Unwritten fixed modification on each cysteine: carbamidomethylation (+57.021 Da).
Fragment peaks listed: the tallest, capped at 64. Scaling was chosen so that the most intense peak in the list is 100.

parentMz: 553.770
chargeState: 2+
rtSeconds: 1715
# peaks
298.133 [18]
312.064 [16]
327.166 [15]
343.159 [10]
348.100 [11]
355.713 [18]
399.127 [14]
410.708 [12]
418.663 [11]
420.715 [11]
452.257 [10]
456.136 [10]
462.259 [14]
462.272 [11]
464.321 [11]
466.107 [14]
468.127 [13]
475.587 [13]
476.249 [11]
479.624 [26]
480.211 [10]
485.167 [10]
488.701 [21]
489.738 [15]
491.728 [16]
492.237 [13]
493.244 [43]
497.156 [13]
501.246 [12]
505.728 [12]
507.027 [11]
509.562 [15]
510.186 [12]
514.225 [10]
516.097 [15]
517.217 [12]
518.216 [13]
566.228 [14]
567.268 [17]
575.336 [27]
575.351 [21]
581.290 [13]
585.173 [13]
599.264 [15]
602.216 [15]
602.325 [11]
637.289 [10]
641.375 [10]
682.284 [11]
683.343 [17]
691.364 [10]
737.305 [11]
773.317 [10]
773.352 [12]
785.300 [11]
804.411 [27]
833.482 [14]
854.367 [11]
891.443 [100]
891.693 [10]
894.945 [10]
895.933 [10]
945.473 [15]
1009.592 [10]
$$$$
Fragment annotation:
462.272 → y4
501.246 → y9-H2O++
575.351 → y5
804.411 → y7
891.443 → y8
ID: SQSNDLSSLR (70%) / something else (30%)
Precursor neutral mass: 1105.525 Da

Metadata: The sample: organism: Macaca fascicularis; material: sperm. Digestion: trypsin. The peptides were measured on timsTOF Pro.